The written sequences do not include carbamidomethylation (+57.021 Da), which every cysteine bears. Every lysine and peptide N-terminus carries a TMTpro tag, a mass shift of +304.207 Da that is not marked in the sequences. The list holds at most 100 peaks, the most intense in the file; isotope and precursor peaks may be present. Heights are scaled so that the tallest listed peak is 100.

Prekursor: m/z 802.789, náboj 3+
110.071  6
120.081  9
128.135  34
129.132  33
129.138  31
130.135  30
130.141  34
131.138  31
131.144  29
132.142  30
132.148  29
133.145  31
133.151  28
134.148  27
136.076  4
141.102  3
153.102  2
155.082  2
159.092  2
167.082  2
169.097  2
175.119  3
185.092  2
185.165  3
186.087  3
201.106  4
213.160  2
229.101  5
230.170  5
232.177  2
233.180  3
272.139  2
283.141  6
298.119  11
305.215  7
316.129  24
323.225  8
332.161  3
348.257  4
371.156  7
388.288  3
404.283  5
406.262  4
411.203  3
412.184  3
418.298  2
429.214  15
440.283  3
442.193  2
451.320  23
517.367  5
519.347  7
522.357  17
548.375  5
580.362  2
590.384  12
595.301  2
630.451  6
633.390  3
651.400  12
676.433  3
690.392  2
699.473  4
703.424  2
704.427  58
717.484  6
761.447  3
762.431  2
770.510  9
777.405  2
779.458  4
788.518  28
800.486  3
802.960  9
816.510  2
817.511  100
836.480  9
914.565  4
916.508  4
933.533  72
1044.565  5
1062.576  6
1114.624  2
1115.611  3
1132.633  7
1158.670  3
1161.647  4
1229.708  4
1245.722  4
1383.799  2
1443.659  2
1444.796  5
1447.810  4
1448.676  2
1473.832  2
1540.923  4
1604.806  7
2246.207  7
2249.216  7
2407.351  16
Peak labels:
  451.320 y1
  522.357 y2
  651.400 y3
  779.458 y4
  836.480 y5
  933.533 y6
  1062.576 y7
  1161.647 y8
  406.262 b1
  519.347 b2
  590.384 b3
  704.427 b4
  817.511 b5
  914.565 b6
  1132.633 b7
  1245.722 b8
  1473.832 b10
  633.390 y3-H2O
  761.447 y4-H2O
  762.431 y4-NH3
  916.508 y6-NH3
  1044.565 y7-H2O
  800.486 b5-NH3
  1114.624 b7-H2O
  1115.611 b7-NH3
  676.433 a4
  155.082 internal-PG
  185.165 internal-IV-CO
  186.087 internal-AN
  213.160 internal-IV
  283.141 internal-PGQ
  316.129 internal-PW[Dioxidation]
  332.161 internal-W[Dioxidation]I
  412.184 internal-EPGQ
  429.214 internal-LPW[Dioxidation]
  159.092 immonium W
  305.215 tag ion
  128.135 reporter ion
  129.132 reporter ion
  129.138 reporter ion
  130.135 reporter ion
  130.141 reporter ion
  131.138 reporter ion
  131.144 reporter ion
  132.142 reporter ion
  132.148 reporter ion
  133.145 reporter ion
  133.151 reporter ion
  134.148 reporter ion
Potential peptides:
1. TLANLPW[Dioxidation]IVEPGQEAK, 90%
Chemical formula: C97[13C]14H178N22[15N]4O32
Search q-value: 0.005
Protein: Ankyrin repeat and sterile alpha motif domain-containing protein 1B (Anks1b, P0C6S7)
Protein positions: 1233-1248
Protein's organism: Rattus norvegicus
Order not fixed by the main ion series: none

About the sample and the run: Source species: Rattus norvegicus. Sample conditions: material: hippocampus; time: aged (70 weeks old at start); tmt mix: ethanol gavage and water gavage rats; fraction: 8. Protein digestion was performed with trypsin. MS instrument: Q Exactive HF.